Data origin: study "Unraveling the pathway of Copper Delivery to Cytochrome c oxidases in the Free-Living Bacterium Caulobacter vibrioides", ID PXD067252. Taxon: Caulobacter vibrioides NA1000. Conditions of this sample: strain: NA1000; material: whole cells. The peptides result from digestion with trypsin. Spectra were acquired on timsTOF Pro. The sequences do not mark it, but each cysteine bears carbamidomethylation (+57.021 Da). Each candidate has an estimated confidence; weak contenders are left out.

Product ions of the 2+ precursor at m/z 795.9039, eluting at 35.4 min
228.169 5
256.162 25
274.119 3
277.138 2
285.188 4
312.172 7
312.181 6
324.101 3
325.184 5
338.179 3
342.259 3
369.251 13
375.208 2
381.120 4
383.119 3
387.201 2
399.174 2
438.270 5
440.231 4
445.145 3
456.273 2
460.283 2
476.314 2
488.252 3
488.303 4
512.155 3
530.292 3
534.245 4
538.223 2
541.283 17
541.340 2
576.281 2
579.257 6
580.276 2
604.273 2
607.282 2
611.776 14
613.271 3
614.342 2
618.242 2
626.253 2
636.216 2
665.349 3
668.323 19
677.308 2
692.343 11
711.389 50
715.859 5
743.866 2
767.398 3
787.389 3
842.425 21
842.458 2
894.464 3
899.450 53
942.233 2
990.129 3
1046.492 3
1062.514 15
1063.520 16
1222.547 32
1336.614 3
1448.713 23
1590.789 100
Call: AAILCYGMGLTQHR
Probability correct: 0.90
PTMs: only the fixed ones
Formula: C68H111N21O19S2
Calculated mass: 1589.7807 Da
Explained intensity: 78%
Backbone bonds with an ion: 10 of 13
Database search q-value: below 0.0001
From protein: NAD-dependent formate dehydrogenase alpha subunit (CCNA_01301, A0A0H3C930)
Residues: 359-372
Neutral mass: 1589.793 Da
Order taken from the database: G9-L10, H13-R14
Assigned peaks: 228.169 a(3)+, 256.162 b(3)+, 274.119 internal-LC, 312.181 y(2)+, 324.101 internal-CY, 369.251 b(4)+, 381.120 internal-CYG, 440.231 y(3)+, 541.283 y(4)+, 611.776 y(10)++, 668.323 y(11)++, 692.343 b(6)+, 711.389 y(6)+, 715.859 y(12)-H2O++, 787.389 precursor-NH3++, 842.425 y(7)+, 899.450 y(8)+, 1062.514 y(9)+, 1063.520 y(9)+ 13C, 1222.547 y(10)+, 1448.713 y(12)+, 1590.789 precursor+